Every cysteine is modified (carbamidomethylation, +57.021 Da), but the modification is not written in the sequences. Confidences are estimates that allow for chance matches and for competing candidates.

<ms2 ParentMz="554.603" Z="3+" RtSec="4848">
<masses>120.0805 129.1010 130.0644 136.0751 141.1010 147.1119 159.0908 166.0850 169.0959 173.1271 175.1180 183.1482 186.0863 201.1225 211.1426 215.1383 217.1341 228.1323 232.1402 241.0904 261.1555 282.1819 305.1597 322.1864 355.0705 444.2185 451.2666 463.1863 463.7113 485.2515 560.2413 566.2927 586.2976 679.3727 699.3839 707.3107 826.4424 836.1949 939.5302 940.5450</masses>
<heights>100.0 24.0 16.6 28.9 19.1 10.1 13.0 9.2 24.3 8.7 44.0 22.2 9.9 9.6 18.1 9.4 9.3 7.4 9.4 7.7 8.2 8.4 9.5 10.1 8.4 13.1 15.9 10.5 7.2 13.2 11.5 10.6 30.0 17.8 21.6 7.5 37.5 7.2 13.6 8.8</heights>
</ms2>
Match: IM(+15.99)SDPFAGQLTYFR 99%
Mods: oxidation on M2
Intensity explained: 46%
Cleavages seen: 8 of 13
From protein: Elongation factor G (fusA, A0A0K2G9I2)
Residues: 316-329
Neutral mass: 1660.787 Da
Peak annotations: 175.1180 (y1); 322.1864 (y2); 485.2515 (y3); 586.2976 (y4); 699.3839 (y5); 463.1863 (b4); 560.2413 (b5); 707.3107 (b6); 305.1597 (y2-NH3); 186.0863 (GQ internal); 215.1383 (LT internal); 120.0805 (F immonium); 136.0751 (Y immonium)
Another precursor seems to contribute: APLFLDLYR [z=2] - 169.0959 (b2); 282.1819 (b3); 451.2666 (y3); 566.2927 (y4); 826.4424 (y6); 939.5302 (y7)

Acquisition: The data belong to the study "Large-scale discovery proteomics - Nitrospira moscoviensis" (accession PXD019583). The sample was prepared from Nitrospira moscoviensis. Enzyme used for proteolysis: trypsin. MS instrument: Q Exactive.